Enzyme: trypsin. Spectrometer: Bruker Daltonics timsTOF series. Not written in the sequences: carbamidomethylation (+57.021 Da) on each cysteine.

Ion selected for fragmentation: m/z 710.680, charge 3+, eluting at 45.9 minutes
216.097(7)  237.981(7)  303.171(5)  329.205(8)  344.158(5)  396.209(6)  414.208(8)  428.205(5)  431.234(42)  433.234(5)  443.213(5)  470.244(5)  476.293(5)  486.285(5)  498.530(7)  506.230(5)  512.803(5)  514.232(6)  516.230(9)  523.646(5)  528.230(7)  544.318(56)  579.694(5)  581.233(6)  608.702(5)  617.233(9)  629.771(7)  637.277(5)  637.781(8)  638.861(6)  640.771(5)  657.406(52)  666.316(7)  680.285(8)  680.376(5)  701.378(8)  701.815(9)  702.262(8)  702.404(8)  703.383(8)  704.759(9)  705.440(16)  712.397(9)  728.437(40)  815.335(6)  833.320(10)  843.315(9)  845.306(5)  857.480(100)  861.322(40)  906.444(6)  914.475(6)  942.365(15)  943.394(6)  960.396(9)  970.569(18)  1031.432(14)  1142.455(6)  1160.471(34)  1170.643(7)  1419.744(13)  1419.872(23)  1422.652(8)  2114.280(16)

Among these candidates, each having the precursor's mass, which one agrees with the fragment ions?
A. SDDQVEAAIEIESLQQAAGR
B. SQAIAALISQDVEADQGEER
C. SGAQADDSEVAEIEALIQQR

Pick C, SGAQADDSEVAEIEALIQQR. b and y ion matches: 0 for A, 1 for B and 14 for C.

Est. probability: 99%
Annotation:
- 431.234: y3
- 544.318: y4
- 657.406: y5
- 329.205: y5²⁺
- 728.437: y6
- 857.480: y7
- 970.569: y8
- 1170.643: y10
- 216.097: b3
- 344.158: b4
- 861.322: b9
- 960.396: b10
- 1031.432: b11
- 1160.471: b12
- 414.208: y3-NH3
- 843.315: b9-H2O
- 942.365: b10-H2O
- 1142.455: b12-H2O
- 443.213: internal-AEIE